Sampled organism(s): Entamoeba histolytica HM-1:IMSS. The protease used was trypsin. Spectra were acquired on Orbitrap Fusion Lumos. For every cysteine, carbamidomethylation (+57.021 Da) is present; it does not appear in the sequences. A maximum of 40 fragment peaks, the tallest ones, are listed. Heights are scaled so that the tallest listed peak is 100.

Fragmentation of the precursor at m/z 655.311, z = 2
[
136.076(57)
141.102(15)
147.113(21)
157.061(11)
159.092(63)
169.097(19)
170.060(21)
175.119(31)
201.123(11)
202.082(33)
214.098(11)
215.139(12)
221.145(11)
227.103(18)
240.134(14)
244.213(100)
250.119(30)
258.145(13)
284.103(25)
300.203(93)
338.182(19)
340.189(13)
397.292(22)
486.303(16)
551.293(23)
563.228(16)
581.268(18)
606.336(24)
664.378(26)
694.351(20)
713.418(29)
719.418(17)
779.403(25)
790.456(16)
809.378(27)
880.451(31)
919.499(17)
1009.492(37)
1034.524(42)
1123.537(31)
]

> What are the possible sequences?
WNETDLTQFR, confident

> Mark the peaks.
159.092 -> immonium W | 1009.492 -> y8 | 880.451 -> y7 | 1123.537 -> y9 | 175.119 -> y1 | 664.378 -> y5 | 779.403 -> y6 | 284.103 -> b2-NH3 | 551.293 -> y4

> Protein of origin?
V-type proton ATPase subunit C (EHI_092600, C4LV20), residues 92 to 101.

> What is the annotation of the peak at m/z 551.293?
The ion y4 gives the peak at m/z 551.293; it corresponds to the last 4 residues (TQFR), charge 1+.

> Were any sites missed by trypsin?
There are none.